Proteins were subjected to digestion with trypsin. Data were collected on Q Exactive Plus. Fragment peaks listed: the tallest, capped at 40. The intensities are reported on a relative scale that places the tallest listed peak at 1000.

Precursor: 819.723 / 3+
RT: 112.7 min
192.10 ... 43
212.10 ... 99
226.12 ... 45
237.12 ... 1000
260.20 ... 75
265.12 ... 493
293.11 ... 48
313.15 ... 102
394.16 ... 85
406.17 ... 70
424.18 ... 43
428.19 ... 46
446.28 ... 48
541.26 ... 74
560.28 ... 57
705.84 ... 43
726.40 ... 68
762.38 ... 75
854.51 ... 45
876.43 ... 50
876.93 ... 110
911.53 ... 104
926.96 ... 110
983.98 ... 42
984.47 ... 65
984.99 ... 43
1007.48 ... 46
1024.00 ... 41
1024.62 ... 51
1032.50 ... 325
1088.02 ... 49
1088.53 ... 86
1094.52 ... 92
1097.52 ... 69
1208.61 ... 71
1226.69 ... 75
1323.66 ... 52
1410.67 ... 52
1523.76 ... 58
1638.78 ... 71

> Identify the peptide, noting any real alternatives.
{"TYEPNTIDLSDQGEREYWLK": "99%"}

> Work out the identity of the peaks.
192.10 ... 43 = ?
212.10 ... 99 = internal PN
226.12 ... 45 = ?
237.12 ... 1000 = a2
260.20 ... 75 = y2
265.12 ... 493 = b2
293.11 ... 48 = internal YE
313.15 ... 102 = internal PNT
394.16 ... 85 = b3
406.17 ... 70 = ?
424.18 ... 43 = ?
428.19 ... 46 = ?
446.28 ... 48 = y3
541.26 ... 74 = internal PNTID
560.28 ... 57 = ?
705.84 ... 43 = y11^2+
726.40 ... 68 = ?
762.38 ... 75 = y12^2+
854.51 ... 45 = ?
876.43 ... 50 = y14^2+
876.93 ... 110 = ?
911.53 ... 104 = ?
926.96 ... 110 = y15^2+
983.98 ... 42 = y16^2+
984.47 ... 65 = ?
984.99 ... 43 = ?
1007.48 ... 46 = ?
1024.00 ... 41 = y17-17^2+
1024.62 ... 51 = ?
1032.50 ... 325 = y17^2+
1088.02 ... 49 = y18-18^2+
1088.53 ... 86 = y18-17^2+
1094.52 ... 92 = ?
1097.52 ... 69 = ?
1208.61 ... 71 = y9
1226.69 ... 75 = ?
1323.66 ... 52 = ?
1410.67 ... 52 = y11
1523.76 ... 58 = y12
1638.78 ... 71 = y13